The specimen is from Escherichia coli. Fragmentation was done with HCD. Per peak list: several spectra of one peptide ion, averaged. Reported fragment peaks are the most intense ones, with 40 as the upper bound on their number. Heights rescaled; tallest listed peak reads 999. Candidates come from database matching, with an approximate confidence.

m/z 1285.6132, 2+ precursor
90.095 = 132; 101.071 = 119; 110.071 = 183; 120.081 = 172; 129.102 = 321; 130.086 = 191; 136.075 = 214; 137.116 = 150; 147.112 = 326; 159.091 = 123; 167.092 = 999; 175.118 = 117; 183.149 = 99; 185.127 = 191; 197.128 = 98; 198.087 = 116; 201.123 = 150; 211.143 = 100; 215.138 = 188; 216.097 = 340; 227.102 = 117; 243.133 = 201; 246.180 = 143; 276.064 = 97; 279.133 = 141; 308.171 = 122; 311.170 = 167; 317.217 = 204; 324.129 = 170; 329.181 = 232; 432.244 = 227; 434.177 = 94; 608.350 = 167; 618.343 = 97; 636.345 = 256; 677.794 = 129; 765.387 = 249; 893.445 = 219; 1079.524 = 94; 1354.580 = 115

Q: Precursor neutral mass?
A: 2569.212 Da = 2 × (m/z − 1.00728).

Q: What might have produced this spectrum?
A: {"NTLLH(cam)EQWC(cam)DLLEENSVDAVK": "98%"}

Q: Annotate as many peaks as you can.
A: imm. Q at 101.071 | imm. H at 110.071 | y1-H2O at 129.102 | y1-NH3 at 130.086 | y1 at 147.112 | imm. W at 159.091 | int TL-H2O at 197.128 | b2-H2O at 198.087 | int TL at 215.138 | b2 at 216.097 | int LE at 243.133 | y2 at 246.180 | int C(cam)D at 276.064 | int LH(cam) at 308.171 | b3-H2O at 311.170 | y3 at 317.217 | int H(cam)E at 324.129 | b3 at 329.181 | y4 at 432.244 | a5 at 608.350 | y6 at 618.343 | b5 at 636.345 | b10^2+ at 677.794 | b6 at 765.387 | b7 at 893.445 | b8 at 1079.524 | b10 at 1354.580

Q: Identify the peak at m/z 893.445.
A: m/z 893.445 is labelled b7, which refers to the first 7 residues (NTLLHEQ), charge 1+.

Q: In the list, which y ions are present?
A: y1, y2, y3, y4 and y6.

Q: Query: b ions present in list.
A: b2, b3, b5, b6, b7, b8 and b10.

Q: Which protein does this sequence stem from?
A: DNA-directed RNA polymerase subunit beta' (rpoC, P0A8T7), residues 861 to 881.